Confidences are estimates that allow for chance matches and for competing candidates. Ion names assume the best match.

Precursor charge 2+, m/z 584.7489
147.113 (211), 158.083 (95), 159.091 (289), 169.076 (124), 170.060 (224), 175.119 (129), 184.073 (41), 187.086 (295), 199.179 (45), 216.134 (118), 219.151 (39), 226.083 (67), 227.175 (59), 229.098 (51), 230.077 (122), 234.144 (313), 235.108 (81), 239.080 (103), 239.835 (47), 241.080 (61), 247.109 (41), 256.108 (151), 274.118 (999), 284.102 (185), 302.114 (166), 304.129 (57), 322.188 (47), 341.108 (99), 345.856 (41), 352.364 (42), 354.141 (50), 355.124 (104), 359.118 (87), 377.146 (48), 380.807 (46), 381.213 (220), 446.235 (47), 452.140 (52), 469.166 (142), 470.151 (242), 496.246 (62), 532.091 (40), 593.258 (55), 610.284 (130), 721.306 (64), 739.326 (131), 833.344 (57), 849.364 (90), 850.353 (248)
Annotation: 147.113 [y1], 234.144 [y2], 381.213 [y3], 610.284 [y5], 739.326 [y6], 302.114 [b2], 216.134 [y2-H2O], 593.258 [y5-NH3], 850.353 [y7-NH3], 284.102 [b2-H2O], 274.118 [a2], 230.077 [int. ND], 235.108 [int. FS], 341.108 [int. END-H2O], 359.118 [int. END], 377.146 [int. NDF], 159.091 [imm. W]
Likeliest peptide: DWQENDFSK (prob. 99%)
Mods: none | Formula: C51H69N13O19 | Mass error: -0.0 ppm | Explained intensity: 56% | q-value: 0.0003 | Protein match: Acetyl-CoA carboxylase 1 (ACACA, Q13085) | Position in protein: 268-276 | Taxon: Homo sapiens | Order not fixed by the main ion series: D1-W2, N5-D6

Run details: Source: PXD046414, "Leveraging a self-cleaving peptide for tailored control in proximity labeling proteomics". The biological source of the sample is Homo sapiens. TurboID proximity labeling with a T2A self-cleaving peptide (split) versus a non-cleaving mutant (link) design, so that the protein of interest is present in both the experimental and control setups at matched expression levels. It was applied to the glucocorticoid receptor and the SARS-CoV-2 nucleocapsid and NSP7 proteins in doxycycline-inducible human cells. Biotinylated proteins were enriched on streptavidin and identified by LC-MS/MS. The sample: material: cells; extract: streptavidin pull-down of biotinylated proteins. The peptides result from digestion with trypsin. Instrument: Q Exactive HF. The peak lists were processed by MaxQuant, which moves fragments of known charge to their 1+ m/z.